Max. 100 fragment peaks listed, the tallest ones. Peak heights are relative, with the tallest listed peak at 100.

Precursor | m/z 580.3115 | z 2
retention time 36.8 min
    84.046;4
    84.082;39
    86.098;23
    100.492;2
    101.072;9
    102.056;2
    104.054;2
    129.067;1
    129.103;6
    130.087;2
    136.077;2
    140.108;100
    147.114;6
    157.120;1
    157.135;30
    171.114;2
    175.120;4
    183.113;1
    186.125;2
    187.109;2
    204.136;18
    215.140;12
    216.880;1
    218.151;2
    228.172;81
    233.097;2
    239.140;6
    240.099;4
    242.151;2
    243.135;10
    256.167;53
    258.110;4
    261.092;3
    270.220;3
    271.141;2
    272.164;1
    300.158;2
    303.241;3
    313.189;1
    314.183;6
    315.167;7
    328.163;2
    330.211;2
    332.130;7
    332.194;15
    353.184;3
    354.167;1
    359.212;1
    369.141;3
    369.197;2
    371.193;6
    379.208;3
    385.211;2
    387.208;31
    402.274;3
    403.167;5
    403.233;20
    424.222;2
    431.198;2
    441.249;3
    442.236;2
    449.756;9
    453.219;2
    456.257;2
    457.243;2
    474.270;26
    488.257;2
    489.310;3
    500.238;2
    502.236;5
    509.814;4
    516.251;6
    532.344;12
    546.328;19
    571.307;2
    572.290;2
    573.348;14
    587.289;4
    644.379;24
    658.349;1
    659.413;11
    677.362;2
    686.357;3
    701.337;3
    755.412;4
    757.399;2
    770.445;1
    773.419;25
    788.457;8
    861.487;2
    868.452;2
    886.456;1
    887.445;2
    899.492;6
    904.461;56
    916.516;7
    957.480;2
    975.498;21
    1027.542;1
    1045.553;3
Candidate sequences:
  K(prop)AMEAVAAQGK: probable
Mods: propionylation on K1 | Elemental formula: C49H86N14O16S | Precursor error: +1.5 ppm | Share of listed intensity explained: 64% | Bond coverage: 10 of 10
Fragment ions:
* 147.11 = y1
* 204.14 = y2
* 332.19 = y3
* 403.23 = y4
* 474.27 = y5
* 644.38 = y7
* 773.42 = y8
* 904.46 = y9
* 975.50 = y10
* 488.26 = y10++
* 256.17 = b2
* 387.21 = b3
* 516.25 = b4
* 587.29 = b5
* 686.36 = b6
* 757.40 = b7
* 129.10 = y1-H2O
* 130.09 = y1-NH3
* 186.13 = y2-H2O
* 187.11 = y2-NH3
* 314.18 = y3-H2O
* 315.17 = y3-NH3
* 457.24 = y5-NH3
* 755.41 = y8-H2O
* 886.46 = y9-H2O
* 957.48 = y10-H2O
* 239.14 = b2-NH3
* 369.20 = b3-H2O
* 157.14 = a1
* 228.17 = a2
* 359.21 = a3
* 571.31 = precursor-H2O++
* 171.11 = internal-AV
* 233.10 = internal-ME-CO
* 242.15 = internal-AVA
* 261.09 = internal-ME
* 271.14 = internal-AAQ
* 300.16 = internal-EAV
* 313.19 = internal-AVAA
* 328.16 = internal-AAQG
* 332.13 = internal-AME
* 371.19 = internal-EAVA
* 403.17 = internal-AMEA
* 431.20 = internal-MEAV
* 84.05 = immonium E-H2O
* 84.08 = immonium K-NH3
* 101.07 = immonium Q
* 102.06 = immonium E
* 104.05 = immonium M

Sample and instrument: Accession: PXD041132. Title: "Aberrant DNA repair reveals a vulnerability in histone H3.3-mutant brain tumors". Organism of origin: Homo sapiens. Experimental condition: strain: U2OS; material: cells (histone gel bands from total extract). Digested with trypsin. Acquired on Q Exactive HF with HCD.